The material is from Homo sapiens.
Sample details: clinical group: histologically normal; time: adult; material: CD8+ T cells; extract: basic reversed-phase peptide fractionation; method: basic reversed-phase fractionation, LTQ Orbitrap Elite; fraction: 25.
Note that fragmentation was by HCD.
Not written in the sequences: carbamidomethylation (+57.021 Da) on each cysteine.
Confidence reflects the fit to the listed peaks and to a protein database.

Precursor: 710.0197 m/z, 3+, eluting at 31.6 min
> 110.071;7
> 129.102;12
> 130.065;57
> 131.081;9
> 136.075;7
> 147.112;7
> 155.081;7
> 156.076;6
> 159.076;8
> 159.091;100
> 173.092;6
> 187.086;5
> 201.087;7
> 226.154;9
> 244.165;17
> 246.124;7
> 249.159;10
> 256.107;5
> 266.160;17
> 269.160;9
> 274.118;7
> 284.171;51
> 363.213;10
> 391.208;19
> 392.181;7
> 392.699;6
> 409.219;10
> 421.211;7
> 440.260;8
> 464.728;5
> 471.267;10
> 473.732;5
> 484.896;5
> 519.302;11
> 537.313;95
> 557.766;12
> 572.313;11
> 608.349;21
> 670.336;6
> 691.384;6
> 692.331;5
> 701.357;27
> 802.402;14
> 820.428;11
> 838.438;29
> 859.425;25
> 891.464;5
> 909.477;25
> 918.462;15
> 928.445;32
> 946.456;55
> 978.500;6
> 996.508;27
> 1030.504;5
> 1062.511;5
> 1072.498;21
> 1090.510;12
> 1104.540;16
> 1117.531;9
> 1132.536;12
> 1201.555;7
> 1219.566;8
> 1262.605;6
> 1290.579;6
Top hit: RVSQTETGSWSAETAPGVHK (99%)
Elemental formula: C90H142N28O32
Monoisotopic mass: 2127.0345 Da
Error: +1.3 ppm
Matched intensity: 77%
Bond coverage: 14 of 19
Protein: SH2 domain-containing protein 1A (SH2D1A, O60880)
Precursor neutral mass: 2127.037 Da
Fragment annotation: 110.071 = imm H, 129.102 = y1-18, 131.081 = int(TG-28), 147.112 = y1, 155.081 = int(PG), 159.076 = int(TG), 159.091 = imm W, 173.092 = int(TA), 201.087 = int(AE), 246.124 = int(SW-28), 256.107 = int(SW-18), 266.160 = y2-18, 269.160 = y5^2, 274.118 = int(SW), 284.171 = y2, 391.208 = int(PGVH), 392.699 = b7-18^2, 421.211 = b8-18^2, 440.260 = y4, 464.728 = b9-18^2, 471.267 = b4, 473.732 = b9^2, 537.313 = y5, 557.766 = b10-18^2, 572.313 = b5, 608.349 = y6, 691.384 = y7-18, 701.357 = b6, 802.402 = b7, 820.428 = y8-18, 838.438 = y8, 859.425 = b8, 891.464 = y9-18, 909.477 = y9, 918.462 = a9, 928.445 = b9-18, 946.456 = b9, 978.500 = y10-18, 996.508 = y10, 1104.540 = a10, 1132.536 = b10, 1201.555 = b11-18, 1219.566 = b11